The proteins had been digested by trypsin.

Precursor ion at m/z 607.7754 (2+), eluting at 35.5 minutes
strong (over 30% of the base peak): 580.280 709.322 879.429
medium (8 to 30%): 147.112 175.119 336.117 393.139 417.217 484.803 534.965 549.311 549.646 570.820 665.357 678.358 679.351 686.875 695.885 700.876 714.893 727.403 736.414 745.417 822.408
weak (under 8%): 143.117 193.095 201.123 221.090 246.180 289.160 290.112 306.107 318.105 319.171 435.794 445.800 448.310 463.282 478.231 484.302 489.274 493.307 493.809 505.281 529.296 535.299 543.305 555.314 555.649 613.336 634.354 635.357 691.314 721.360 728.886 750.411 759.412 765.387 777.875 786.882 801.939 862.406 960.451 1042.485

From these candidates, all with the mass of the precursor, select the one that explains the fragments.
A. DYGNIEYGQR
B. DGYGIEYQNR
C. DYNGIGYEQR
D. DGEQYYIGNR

B, DGYGIEYQNR.

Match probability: 0.99
Fragment assignments:
175.119 → y1
193.095 → int(GY-CO)
221.090 → int(GY)
289.160 → y2
318.105 → b3-H2O
336.117 → b3
393.139 → b4
417.217 → y3
580.280 → y4
691.314 → y5-H2O
709.322 → y5
822.408 → y6
862.406 → y7-NH3
879.429 → y7
1042.485 → y8